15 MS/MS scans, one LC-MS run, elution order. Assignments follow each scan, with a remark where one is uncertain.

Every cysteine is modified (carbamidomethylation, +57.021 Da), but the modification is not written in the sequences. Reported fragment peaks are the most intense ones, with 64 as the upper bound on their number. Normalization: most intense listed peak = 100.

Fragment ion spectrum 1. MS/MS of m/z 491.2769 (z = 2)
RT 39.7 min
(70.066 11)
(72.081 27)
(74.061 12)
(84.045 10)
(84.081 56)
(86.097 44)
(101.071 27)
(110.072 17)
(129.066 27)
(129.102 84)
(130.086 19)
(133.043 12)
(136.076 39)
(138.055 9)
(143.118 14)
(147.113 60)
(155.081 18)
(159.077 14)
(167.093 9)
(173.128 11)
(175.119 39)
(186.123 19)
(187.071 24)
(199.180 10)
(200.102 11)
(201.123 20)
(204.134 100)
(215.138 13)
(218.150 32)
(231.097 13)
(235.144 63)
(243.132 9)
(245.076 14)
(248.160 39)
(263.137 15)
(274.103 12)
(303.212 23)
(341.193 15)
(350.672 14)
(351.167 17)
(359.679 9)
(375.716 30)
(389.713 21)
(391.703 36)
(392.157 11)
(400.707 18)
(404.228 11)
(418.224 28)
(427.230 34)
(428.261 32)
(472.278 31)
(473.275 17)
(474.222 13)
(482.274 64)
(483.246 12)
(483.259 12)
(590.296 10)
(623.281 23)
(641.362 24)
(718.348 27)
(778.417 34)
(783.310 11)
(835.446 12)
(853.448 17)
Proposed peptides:
  ILREEHGK - good
Bonds covered: 3 of 7
Marked peaks:
84.05  imm E-H2O
84.08  imm K-NH3
86.10  imm L/I
110.07  imm H
129.10  y1-H2O
130.09  y1-NH3
147.11  y1
186.12  y2-H2O
199.18  a2
204.13  y2
341.19  y3
389.71  b6++
418.22  b7++
482.27  p-H2O++
641.36  b5
778.42  b6
835.45  b7

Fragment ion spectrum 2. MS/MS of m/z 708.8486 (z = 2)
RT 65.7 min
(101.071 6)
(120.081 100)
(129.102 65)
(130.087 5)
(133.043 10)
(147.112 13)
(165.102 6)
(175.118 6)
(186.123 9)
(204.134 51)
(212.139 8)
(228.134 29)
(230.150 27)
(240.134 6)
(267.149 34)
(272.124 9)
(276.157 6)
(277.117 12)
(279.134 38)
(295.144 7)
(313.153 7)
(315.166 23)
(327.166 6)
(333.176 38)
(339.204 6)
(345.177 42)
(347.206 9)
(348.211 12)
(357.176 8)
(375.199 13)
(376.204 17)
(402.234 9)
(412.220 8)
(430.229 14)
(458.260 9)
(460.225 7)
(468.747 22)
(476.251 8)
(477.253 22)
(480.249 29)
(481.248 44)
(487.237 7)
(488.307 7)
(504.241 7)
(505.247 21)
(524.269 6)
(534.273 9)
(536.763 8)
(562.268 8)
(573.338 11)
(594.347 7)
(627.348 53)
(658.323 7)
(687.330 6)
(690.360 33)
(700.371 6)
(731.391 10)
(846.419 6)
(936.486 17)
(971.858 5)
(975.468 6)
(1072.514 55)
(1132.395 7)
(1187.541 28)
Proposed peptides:
  TKDPEDGADLVEK - firm
Bonds covered: 9 of 12
Marked peaks:
129.10  y1-H2O
130.09  y1-NH3
147.11  y1
212.14  b2-H2O
230.15  b2
276.16  y2
327.17  b3-H2O
345.18  b3
357.18  internal-GADL
488.31  y4
536.76  y10++
562.27  b11-H2O++
658.32  y12++
731.39  y7
846.42  y8
975.47  y9
1072.51  y10
1187.54  y11

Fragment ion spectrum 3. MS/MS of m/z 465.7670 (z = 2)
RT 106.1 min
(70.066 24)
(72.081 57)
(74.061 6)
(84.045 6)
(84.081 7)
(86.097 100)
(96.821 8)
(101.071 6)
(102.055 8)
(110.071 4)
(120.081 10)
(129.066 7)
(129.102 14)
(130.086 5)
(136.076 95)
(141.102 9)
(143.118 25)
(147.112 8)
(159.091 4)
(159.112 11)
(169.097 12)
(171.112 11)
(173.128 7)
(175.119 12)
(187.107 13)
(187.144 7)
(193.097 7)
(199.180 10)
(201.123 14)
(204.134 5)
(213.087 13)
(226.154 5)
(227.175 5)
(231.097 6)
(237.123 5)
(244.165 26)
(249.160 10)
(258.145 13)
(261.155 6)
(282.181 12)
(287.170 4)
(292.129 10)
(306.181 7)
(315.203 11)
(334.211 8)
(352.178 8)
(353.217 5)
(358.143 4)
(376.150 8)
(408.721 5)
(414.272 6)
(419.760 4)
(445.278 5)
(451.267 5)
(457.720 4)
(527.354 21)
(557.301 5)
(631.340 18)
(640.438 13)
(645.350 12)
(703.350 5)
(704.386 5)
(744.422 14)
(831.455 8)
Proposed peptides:
  VSLGELAGGK - firm
Bonds covered: 7 of 9
Marked peaks:
72.08  imm V
84.05  imm E-H2O
84.08  imm K-NH3
86.10  imm L/I
102.06  imm E
129.10  y1-H2O
130.09  y1-NH3
147.11  y1
159.11  a2
169.10  b2-H2O
187.11  b2
204.13  y2
258.15  internal-SLG
261.16  y3
282.18  b3-H2O
445.28  y5
631.34  y7
744.42  y8
831.46  y9

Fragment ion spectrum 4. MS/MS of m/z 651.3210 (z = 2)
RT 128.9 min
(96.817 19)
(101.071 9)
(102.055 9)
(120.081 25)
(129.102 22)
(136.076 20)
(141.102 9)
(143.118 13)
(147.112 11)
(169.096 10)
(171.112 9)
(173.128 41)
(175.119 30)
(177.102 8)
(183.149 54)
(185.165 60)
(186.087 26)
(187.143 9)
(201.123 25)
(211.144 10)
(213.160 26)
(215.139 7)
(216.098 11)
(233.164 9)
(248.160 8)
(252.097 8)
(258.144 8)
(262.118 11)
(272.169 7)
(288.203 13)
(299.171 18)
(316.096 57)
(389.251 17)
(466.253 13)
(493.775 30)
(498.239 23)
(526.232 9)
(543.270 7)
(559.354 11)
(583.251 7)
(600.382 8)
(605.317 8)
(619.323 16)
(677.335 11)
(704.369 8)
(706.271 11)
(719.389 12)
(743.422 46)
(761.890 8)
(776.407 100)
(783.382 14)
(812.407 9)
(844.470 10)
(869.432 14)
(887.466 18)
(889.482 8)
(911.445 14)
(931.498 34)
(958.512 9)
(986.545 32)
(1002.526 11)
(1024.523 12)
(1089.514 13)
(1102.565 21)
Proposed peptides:
  (pyro)-QGM(ox)PIGCAVTLR - firm
Bonds covered: 8 of 11
Marked peaks:
101.07  imm Q
175.12  y1
252.10  b3-CH4SO
288.20  y2
316.10  b3
389.25  y3
493.78  y9++
498.24  a5
526.23  b5
559.35  y5
583.25  b6
619.32  p-CH4SO++
719.39  y6
776.41  y7
889.48  y8
986.55  y9

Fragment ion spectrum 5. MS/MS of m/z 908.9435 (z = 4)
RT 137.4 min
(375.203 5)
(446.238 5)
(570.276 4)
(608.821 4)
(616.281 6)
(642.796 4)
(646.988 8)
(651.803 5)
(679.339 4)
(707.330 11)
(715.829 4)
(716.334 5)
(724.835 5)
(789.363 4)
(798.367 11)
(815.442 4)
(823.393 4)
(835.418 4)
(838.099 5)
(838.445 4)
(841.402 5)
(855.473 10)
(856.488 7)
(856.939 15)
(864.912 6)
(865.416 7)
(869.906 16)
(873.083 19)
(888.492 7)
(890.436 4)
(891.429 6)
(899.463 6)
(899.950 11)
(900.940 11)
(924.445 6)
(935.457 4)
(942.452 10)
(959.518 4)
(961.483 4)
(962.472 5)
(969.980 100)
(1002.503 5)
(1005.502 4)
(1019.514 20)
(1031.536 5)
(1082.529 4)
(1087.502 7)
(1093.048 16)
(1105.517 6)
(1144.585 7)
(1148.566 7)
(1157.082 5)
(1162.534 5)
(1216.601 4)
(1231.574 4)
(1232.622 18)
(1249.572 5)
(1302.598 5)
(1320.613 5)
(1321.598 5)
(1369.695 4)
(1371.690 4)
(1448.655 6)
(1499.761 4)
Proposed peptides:
  VVHTSTSETYGSAQFVPITEEHPQVGQSPYAASK - good
Bonds covered: 12 of 33
Marked peaks:
375.20  internal-QFV
446.24  internal-AQFV
570.28  internal-PITEE
616.28  b12-H2O++
646.99  y18+++
651.80  b13-H2O++
707.33  internal-PITEEH
715.83  b14-H2O++
716.33  b14-H2O++ M+1
724.84  b14++
789.36  b15-H2O++
798.37  b15++
823.39  b8-H2O
841.40  b8
864.91  y16++
865.42  y16++ M+1
890.44  y9-H2O
891.43  y9-NH3
924.45  b9-H2O
942.45  b9
969.98  y18++
1019.51  y19++
1087.50  b10-H2O
1093.05  y20++
1105.52  b10
1148.57  y21-NH3++
1157.08  y21++
1162.53  b11
1232.62  y12
1249.57  b12
1302.60  b13-H2O
1320.61  b13
1369.70  y13
1448.66  b14

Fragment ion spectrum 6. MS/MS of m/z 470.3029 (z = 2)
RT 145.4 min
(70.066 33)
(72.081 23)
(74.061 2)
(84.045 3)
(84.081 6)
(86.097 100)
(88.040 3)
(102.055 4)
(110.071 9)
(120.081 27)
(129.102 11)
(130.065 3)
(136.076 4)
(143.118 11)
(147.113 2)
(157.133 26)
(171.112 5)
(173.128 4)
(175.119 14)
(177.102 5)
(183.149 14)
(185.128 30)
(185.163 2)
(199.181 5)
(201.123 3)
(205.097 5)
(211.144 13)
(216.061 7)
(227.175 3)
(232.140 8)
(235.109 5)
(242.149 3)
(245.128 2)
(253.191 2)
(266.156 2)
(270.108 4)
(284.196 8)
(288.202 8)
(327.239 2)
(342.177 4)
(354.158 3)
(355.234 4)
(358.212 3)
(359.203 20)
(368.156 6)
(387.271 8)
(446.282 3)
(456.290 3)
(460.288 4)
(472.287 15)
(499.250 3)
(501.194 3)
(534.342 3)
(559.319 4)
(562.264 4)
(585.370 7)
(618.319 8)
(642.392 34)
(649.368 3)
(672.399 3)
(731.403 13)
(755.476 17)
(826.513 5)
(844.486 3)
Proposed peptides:
  LALGLLPSR - firm
Bonds covered: 7 of 8
Marked peaks:
70.07  imm P
86.10  imm L/I
143.12  internal-LG-CO
157.13  a2
171.11  internal-LG
175.12  y1
183.15  internal-LP-CO
185.13  b2
199.18  internal-LL-CO
211.14  internal-LP
227.18  internal-LL
242.15  internal-ALG
284.20  internal-LGL
327.24  a4
342.18  y3-NH3
355.23  b4
359.20  y3
472.29  y4
585.37  y5
642.39  y6
755.48  y7
826.51  y8

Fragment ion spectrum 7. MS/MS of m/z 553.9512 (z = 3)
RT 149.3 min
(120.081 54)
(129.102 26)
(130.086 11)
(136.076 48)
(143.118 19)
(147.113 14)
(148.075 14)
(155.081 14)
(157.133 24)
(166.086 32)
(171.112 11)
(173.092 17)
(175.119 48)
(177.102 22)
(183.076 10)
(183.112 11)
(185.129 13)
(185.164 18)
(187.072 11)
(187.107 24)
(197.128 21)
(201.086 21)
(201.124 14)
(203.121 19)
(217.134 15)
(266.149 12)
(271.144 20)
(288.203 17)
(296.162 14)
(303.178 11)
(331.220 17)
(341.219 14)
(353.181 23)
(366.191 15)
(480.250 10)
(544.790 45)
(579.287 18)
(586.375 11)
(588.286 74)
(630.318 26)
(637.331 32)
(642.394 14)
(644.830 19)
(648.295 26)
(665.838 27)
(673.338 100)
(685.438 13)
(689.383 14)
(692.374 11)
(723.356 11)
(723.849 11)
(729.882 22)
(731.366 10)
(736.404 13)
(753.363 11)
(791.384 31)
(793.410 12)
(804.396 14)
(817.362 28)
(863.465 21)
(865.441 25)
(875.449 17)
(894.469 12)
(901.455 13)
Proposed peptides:
  GNELLVMTATPDVGSR - tentative
Marked peaks:
175.12  y1
366.19  y7++
630.32  y6
731.37  y7
793.41  y15-NH3++

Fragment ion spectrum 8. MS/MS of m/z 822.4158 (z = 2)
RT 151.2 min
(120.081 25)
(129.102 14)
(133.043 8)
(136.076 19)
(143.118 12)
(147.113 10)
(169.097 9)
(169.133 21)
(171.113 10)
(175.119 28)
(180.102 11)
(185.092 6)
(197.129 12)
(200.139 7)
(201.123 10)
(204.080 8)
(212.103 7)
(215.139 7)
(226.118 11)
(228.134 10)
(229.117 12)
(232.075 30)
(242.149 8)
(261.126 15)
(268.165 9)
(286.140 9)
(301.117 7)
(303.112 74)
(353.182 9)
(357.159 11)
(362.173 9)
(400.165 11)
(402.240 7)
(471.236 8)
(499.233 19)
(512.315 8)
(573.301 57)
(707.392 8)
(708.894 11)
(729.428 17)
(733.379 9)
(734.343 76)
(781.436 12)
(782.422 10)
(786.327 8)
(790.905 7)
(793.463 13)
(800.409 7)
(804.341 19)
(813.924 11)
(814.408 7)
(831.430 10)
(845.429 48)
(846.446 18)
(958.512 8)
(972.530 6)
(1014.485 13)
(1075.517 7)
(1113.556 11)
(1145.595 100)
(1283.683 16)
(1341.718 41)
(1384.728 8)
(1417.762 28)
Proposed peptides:
  CAAPVPGFDGVVAVER - good
Bonds covered: 6 of 15
Marked peaks:
120.08  imm F
133.04  a1
175.12  y1
204.08  a2
232.08  b2
268.17  internal-APV
303.11  b3
400.17  b4
471.24  a5
499.23  b5
573.30  y11++
729.43  y7
1145.60  y11
1341.72  y13

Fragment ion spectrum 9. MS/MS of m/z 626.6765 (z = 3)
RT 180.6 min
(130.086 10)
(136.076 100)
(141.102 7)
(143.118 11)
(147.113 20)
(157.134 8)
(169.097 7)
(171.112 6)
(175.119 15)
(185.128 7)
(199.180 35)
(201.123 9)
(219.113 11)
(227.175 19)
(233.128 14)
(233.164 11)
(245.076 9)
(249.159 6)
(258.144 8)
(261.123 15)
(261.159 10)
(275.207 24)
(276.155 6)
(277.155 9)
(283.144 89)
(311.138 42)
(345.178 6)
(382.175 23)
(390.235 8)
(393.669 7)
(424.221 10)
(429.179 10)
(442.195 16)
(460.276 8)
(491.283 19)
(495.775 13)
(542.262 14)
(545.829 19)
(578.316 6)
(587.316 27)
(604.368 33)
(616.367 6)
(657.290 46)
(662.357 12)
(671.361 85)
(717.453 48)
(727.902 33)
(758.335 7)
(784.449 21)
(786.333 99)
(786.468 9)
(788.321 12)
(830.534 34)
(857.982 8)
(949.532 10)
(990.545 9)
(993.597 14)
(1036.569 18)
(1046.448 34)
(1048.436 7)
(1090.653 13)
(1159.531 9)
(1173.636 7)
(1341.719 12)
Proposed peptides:
  YFILPAHSYGLGVALEK - firm
Bonds covered: 12 of 16
Marked peaks:
130.09  y1-NH3
136.08  imm Y
141.10  internal-PA-CO
143.12  internal-GL-CO
147.11  y1
157.13  internal-AL-CO
169.10  internal-PA
171.11  internal-GL
185.13  internal-AL
199.18  internal-IL-CO
227.18  internal-IL
233.16  internal-FI-CO
258.14  y2-H2O
261.16  internal-FI
276.16  y2
283.14  a2
311.14  b2
424.22  b3
460.28  y4
578.32  y11-H2O++
587.32  y11++
616.37  y6
662.36  y13-H2O++
671.36  y13++
727.90  y14++
784.45  y15++
786.47  y8
857.98  y16++
949.53  y9
1036.57  y10
1173.64  y11
1341.72  y13

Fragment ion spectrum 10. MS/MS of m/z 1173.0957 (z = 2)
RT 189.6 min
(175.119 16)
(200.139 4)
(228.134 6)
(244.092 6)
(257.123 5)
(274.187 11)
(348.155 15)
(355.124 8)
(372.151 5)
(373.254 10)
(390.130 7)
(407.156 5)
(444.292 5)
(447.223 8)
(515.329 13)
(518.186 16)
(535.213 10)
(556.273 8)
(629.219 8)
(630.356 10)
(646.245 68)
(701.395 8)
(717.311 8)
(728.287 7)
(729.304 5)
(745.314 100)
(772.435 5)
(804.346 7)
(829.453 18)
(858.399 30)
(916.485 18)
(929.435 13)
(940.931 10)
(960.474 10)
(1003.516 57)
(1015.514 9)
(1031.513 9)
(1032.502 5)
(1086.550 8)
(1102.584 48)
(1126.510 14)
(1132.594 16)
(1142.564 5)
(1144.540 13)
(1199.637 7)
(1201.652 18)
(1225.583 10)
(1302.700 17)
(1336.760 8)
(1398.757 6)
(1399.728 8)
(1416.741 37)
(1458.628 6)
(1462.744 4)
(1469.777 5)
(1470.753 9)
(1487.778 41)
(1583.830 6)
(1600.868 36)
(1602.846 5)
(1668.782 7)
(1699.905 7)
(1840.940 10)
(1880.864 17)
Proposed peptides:
  (pyro)-QYDQQVLANTVVSSGAADAAVVR - firm
Bonds covered: 20 of 22
Marked peaks:
175.12  y1
200.14  internal-QV-CO
228.13  internal-QV
244.09  internal-DQ
257.12  internal-QQ
274.19  y2
372.15  internal-DQQ
373.25  y3
390.13  b3
407.16  internal-YDQ
444.29  y4
515.33  y5
518.19  b4
535.21  internal-YDQQ
629.22  b5-NH3
630.36  y6
646.25  b5
701.40  y7
728.29  b6-NH3
745.31  b6
772.44  y8
829.45  y9
858.40  b7
916.49  y10
929.44  b8
1003.52  y11
1102.58  y12
1126.51  b10-H2O
1201.65  y13
1225.58  b11-H2O
1302.70  y14
1399.73  y15-NH3
1416.74  y15
1469.78  y16-H2O
1470.75  y16-NH3
1487.78  y16
1583.83  y17-NH3
1600.87  y17

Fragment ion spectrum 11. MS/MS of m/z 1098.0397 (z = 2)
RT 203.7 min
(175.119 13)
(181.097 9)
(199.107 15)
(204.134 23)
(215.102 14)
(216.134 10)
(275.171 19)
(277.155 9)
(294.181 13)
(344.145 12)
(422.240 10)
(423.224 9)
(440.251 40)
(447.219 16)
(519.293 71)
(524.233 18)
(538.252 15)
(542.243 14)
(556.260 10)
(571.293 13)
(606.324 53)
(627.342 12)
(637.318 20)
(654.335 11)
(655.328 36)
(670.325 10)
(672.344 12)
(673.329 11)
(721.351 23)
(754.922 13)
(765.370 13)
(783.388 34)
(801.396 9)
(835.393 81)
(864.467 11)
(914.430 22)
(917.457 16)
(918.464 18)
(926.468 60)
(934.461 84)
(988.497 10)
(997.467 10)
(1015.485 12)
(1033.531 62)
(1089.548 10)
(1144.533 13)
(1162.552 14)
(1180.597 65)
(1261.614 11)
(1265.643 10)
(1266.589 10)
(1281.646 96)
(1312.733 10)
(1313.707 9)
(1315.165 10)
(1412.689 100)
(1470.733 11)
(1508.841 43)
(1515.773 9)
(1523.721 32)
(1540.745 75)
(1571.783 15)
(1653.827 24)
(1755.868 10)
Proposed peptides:
  VDEPTLQMTFVVNDSPFAGK - firm
Bonds covered: 16 of 19
Marked peaks:
181.10  internal-PT-H2O
199.11  internal-PT
204.13  y2
215.10  b2
275.17  y3
344.15  b3
422.24  y4
440.25  internal-PTLQ
519.29  y5
524.23  b5-H2O
542.24  b5
571.29  internal-PTLQM
606.32  y6
637.32  b6-H2O
655.33  b6
721.35  y7
765.37  b7-H2O
783.39  b7
835.39  y8
914.43  b8
917.46  y17-H2O++
926.47  y17++
934.46  y9
997.47  b9-H2O
1015.49  b9
1033.53  y10
1144.53  b10-H2O
1162.55  b10
1180.60  y11
1261.61  b11
1281.65  y12
1412.69  y13
1523.72  y14-NH3
1540.75  y14
1653.83  y15

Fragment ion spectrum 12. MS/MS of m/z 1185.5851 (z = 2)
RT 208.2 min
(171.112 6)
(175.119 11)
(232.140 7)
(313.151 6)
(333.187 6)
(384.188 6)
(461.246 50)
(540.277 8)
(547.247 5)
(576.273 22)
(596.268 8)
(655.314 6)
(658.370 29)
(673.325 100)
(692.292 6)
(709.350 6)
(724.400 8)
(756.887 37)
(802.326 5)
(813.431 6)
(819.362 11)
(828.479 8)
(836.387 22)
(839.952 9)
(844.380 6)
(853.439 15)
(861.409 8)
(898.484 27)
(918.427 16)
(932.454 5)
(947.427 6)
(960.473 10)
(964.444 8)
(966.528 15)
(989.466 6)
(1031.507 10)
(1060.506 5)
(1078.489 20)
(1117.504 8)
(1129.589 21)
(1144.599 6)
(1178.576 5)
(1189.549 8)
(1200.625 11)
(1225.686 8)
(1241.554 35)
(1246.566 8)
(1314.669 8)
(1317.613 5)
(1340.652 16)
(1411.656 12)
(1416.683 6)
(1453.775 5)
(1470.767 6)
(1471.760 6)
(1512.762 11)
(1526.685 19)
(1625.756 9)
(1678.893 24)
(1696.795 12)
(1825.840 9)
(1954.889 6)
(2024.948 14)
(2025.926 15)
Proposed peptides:
  LGDDGSFPQLDGSGPVGIPMAALR - good
Bonds covered: 7 of 23
Marked peaks:
171.11  b2
175.12  y1
658.37  y6
692.29  b7
828.48  y8
839.95  y17++
1225.69  y13
1453.78  y15
1678.89  y17

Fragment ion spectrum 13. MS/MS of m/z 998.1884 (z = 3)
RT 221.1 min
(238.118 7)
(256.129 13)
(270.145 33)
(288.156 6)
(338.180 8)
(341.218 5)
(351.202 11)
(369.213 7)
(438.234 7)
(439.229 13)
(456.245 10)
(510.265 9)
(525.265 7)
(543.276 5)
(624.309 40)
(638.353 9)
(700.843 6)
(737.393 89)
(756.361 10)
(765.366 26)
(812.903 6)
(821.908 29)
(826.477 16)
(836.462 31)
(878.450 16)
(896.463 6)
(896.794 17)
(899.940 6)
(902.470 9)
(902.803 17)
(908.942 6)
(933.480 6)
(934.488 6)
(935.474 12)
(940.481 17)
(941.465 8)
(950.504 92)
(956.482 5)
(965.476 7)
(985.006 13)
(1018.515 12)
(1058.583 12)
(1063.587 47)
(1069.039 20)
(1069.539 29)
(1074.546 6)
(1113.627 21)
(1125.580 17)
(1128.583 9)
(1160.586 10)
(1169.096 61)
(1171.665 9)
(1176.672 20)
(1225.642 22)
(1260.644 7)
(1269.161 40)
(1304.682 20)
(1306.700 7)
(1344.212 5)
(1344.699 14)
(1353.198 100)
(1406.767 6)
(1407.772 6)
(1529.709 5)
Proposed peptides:
  SSLPASLSLTRPCSETELLNVINATYR - firm
Bonds covered: 19 of 26
Marked peaks:
238.12  internal-PAS-H2O
256.13  internal-PAS
270.15  b3-H2O
288.16  b3
338.18  y2
341.22  internal-LLN
369.21  internal-SLPA
438.23  b5-H2O
439.23  y3
456.25  b5
510.27  y4
525.27  b6-H2O
543.28  b6
624.31  y5
638.35  b7-H2O
737.39  y6
836.46  y7
899.94  b17-H2O++
902.47  y24+++
902.80  y24+++ M+1
908.94  b17++
933.48  y8-NH3
934.49  y8-NH3 M+1
950.50  y8
956.48  b18-H2O++
965.48  b18++
1018.52  y17++
1063.59  y9
1069.04  y18++
1069.54  y18++ M+1
1113.63  b11
1125.58  y19++
1128.58  b21++
1160.59  y20-NH3++
1169.10  y20++
1176.67  y10
1225.64  y21++
1260.64  y22-NH3++
1269.16  y22++
1304.68  y23++
1353.20  y24++
1406.77  y12
1407.77  y12 M+1

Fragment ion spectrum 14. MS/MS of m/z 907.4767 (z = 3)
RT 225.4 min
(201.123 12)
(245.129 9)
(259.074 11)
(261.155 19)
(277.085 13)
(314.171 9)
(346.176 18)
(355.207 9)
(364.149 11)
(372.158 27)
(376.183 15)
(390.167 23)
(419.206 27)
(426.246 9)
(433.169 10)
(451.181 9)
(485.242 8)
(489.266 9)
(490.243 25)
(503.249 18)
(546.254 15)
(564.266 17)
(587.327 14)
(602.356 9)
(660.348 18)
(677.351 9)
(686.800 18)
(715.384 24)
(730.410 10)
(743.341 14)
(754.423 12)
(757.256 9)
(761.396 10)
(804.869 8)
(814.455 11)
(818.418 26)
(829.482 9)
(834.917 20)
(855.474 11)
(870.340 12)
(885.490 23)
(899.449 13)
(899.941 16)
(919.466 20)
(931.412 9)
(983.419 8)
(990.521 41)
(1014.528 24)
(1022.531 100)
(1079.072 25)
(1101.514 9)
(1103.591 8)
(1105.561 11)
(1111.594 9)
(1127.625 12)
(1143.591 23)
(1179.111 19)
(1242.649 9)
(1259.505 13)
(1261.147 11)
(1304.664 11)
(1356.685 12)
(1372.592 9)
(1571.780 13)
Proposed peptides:
  LSYAELPFRPEQLAEM(ox)VQLIDGGK - good
Bonds covered: 12 of 23
Marked peaks:
201.12  b2
261.16  y3
314.17  internal-AEL
346.18  b3-H2O
364.15  internal-YAE
376.18  y4
451.18  internal-SYAE
489.27  y5
546.25  b5-H2O
564.27  b5
602.36  y6
677.35  b6
730.41  y7
829.48  y8
1022.53  y18++
1079.07  y19++
1105.56  y10
1111.59  y20-CH4SO++
1143.59  y20++
1179.11  y21++

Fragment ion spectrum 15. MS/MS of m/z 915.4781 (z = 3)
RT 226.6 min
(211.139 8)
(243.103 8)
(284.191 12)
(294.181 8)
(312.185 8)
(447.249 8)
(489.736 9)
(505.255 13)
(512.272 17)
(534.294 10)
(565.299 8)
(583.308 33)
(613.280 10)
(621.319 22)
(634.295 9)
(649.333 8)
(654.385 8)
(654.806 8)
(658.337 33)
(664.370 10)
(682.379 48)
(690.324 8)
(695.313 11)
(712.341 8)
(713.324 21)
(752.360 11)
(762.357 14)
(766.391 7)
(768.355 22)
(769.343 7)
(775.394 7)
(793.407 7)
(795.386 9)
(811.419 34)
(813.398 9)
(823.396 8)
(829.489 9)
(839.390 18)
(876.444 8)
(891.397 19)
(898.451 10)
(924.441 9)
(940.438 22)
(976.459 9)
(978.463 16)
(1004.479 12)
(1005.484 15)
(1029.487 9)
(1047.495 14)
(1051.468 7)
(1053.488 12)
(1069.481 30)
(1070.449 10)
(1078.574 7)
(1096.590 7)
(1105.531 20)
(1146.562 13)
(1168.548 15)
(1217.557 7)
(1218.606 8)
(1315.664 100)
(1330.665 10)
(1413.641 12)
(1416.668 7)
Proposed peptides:
  AVIPSLDAESIYAVPLTLEQEGLCR - good
Bonds covered: 10 of 24
Marked peaks:
505.26  y4
613.28  internal-PSLDAE
634.30  y5
649.33  y11-H2O++
658.34  y11++
682.38  internal-PLTLEQ
762.36  y6
891.40  y7
1004.48  y8
1078.57  b11-H2O
1096.59  b11
1105.53  y9
1218.61  y10
1315.66  y11
1330.67  b13
Likely co-fragmented peptide: AGNFGPSVWDEGLTFVETAM(ox)SSGGSVK, charge 3, m/z 916.09; its peaks: y7 621.32, y8 768.36, y9 839.39, y10 940.44, y11 1069.48, y12 1168.55, y14 1416.67

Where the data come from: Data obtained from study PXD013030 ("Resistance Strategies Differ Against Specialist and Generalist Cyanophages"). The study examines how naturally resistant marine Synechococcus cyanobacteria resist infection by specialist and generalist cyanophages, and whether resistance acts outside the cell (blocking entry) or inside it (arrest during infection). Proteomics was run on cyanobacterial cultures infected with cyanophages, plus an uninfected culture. Experimental condition: organism: Synechococcus; treatment: cyanophage infection. Protein cleavage by trypsin. Data were collected with HCD fragmentation on Q Exactive.